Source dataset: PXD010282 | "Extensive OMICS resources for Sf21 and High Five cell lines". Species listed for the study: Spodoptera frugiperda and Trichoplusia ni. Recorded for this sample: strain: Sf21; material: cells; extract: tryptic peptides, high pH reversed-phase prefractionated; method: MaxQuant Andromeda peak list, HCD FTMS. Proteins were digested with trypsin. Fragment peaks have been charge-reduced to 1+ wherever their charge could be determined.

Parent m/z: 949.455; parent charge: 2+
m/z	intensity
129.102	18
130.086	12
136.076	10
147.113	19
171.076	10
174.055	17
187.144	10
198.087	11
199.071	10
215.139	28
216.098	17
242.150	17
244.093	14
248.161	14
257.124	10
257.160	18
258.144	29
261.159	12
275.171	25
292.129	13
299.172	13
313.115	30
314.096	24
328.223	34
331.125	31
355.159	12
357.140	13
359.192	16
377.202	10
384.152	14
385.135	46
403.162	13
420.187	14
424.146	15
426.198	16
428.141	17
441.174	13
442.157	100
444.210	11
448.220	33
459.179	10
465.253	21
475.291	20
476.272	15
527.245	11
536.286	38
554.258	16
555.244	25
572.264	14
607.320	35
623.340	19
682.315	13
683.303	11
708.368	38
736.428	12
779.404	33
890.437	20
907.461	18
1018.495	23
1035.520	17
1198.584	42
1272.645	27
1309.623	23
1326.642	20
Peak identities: 147.113 = y1 +K; 275.171 = y2 +Q; 536.286 = y4 +AW(kyn); 607.320 = y5 +A; 708.368 = y6 +T; 779.404 = y7 +A; 907.461 = y8 +Q; 1035.520 = y9 +Q; 1198.584 = y10 +Y; 1326.642 = y11 +Q; 216.098 = b2 +QS; 331.125 = b3 +D; 459.179 = b5 +AG; 572.264 = b6 +L; 129.102 = y1-H2O; 130.086 = y1-NH3; 257.160 = y2-H2O; 258.144 = y2-NH3; 448.220 = y3-NH3; 890.437 = y8-NH3; 1018.495 = y9-NH3; 1309.623 = y11-NH3; 198.087 = b2-H2O; 199.071 = b2-NH3; 313.115 = b3-H2O; 314.096 = b3-NH3; 384.152 = b4-H2O; 385.135 = b4-NH3; 441.174 = b5-H2O; 442.157 = b5-NH3; 554.258 = b6-H2O; 555.244 = b6-NH3; 682.315 = b7-H2O; 683.303 = b7-NH3; 242.150 = int LQ; 244.093 = int DAG; 257.124 = int QQ; 292.129 = int QY; 299.172 = int GLQ; 420.187 = int QYQ; 136.076 = immonium Y
Likeliest peptide: QSDAGLQYQQATAAW(kyn)QK, probability 90%
Calculated mass: 1896.8966 Da | Explained intensity: 71% | Backbone bonds with an ion: 13 of 16 | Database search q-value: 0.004